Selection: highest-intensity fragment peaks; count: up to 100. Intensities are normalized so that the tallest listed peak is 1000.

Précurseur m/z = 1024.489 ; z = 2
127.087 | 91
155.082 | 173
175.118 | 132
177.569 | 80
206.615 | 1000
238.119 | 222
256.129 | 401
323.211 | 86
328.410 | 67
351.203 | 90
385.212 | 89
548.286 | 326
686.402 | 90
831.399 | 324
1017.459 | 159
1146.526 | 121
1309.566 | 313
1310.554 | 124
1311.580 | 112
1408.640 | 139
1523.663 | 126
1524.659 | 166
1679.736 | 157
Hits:
1. GPTIGVDVYEGEPADMLER: high
Modified residues: none
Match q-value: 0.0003
Taxon: Pyrococcus furiosus
Annotated peaks:
b3: 256.129
y4: 548.286
y7: 831.399
y11: 1309.566
b3-H2O: 238.119
b2: 155.082
y13 iso1: 1524.659
y9: 1017.459
y15: 1679.736
y12: 1408.640
y1: 175.118
y13: 1523.663
a2: 127.087
b4-H2O: 351.203

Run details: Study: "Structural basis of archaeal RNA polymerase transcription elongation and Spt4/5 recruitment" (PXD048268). Species of origin: Pyrococcus furiosus. Sample conditions: strain: HisOnly; material: His-tag affinity eluate from cell lysate; genotype: plasmid expressing 6xHis-tag only; treatment: pulldown bait: His-tag only (control); time: 12 hours growth; medium: half-strength SME with yeast extract, peptone, pyruvate; setting: 95 °C, anaerobic. The protein sample was treated with trypsin for digestion. Data acquired on Q Exactive HF.